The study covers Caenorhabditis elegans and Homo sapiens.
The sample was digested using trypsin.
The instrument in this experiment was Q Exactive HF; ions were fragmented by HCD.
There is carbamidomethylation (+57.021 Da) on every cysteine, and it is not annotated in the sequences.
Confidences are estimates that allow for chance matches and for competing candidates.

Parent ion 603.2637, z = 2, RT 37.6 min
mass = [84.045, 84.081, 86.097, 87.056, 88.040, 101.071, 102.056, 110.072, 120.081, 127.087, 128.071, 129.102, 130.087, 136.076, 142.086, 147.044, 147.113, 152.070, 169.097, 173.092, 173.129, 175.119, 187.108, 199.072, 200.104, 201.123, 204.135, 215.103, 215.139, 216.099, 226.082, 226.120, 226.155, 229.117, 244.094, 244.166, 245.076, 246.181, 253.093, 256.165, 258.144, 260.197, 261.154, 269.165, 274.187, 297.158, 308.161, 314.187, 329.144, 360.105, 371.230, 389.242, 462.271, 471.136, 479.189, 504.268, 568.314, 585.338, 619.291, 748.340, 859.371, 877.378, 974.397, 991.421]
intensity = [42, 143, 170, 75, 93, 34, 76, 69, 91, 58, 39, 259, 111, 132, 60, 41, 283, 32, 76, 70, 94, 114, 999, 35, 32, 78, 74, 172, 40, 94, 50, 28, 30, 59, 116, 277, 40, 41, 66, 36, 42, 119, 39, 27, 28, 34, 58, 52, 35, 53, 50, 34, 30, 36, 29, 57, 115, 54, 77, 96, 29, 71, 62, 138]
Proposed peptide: DVNEEDDELK (0.99)
Calculated mass: 1204.5095 Da
Error: +2.7 ppm
Protein: Uncharacterized protein R144.12 (R144.12, Q629J5)
Position in protein: 317-326
Taxon: Caenorhabditis elegans
Peak identities: 84.045 imm E-H2O | 84.081 imm K-NH3 | 86.097 imm L/I | 87.056 imm N | 88.040 a(1) | 102.056 imm E | 129.102 y(1)-H2O | 130.087 y(1)-NH3 | 147.113 y(1) | 187.108 a(2) | 215.103 b(2) | 216.099 int NE-CO | 226.082 int NE-H2O | 244.094 int NE | 245.076 int ED | 260.197 y(2) | 329.144 b(3) | 360.105 int EDD | 371.230 y(3)-H2O | 389.242 y(3) | 504.268 y(4) | 619.291 y(5) | 748.340 y(6) | 859.371 y(7)-H2O | 877.378 y(7) | 974.397 y(8)-NH3 | 991.421 y(8)